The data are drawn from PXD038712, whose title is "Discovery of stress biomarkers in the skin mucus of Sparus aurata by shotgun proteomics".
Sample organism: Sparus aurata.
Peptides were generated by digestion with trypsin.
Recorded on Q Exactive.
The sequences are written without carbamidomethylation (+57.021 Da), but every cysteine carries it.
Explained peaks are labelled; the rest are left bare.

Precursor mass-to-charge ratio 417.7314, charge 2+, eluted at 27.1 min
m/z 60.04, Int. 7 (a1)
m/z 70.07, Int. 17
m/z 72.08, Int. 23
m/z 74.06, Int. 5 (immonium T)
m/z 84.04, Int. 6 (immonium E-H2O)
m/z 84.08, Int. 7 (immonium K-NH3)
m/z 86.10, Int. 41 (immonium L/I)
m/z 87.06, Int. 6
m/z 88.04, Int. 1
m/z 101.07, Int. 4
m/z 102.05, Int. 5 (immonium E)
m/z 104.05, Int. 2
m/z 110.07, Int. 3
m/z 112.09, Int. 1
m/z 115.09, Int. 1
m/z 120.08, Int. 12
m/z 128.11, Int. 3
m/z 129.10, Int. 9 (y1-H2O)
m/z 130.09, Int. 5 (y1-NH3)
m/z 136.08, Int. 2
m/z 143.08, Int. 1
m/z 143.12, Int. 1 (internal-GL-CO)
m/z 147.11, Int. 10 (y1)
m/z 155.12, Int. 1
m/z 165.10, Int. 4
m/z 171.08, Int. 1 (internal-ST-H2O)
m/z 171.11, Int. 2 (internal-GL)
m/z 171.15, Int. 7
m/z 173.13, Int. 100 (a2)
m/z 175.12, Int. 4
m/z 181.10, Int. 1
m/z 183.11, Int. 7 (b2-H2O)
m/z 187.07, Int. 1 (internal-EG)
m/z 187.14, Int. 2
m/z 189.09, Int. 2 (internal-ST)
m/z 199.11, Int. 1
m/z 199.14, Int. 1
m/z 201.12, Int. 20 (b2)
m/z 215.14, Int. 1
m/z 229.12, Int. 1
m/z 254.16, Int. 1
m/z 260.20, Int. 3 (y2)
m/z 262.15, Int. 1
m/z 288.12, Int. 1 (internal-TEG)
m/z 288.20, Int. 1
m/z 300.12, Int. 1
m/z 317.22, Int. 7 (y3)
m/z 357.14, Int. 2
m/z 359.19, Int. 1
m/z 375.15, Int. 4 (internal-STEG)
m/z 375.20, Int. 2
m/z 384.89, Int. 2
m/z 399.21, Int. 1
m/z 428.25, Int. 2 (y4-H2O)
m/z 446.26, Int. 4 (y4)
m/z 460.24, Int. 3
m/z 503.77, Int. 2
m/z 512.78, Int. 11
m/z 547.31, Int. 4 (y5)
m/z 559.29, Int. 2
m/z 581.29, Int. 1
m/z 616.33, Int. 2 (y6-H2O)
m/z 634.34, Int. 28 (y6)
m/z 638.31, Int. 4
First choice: SLSTEGLK - 99%
Modified residues: none; Formula: C35H63N9O14; Mass error: -1.4 ppm; Bond coverage: 6 of 7; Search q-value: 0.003; Stretches of unproven order: S1-L2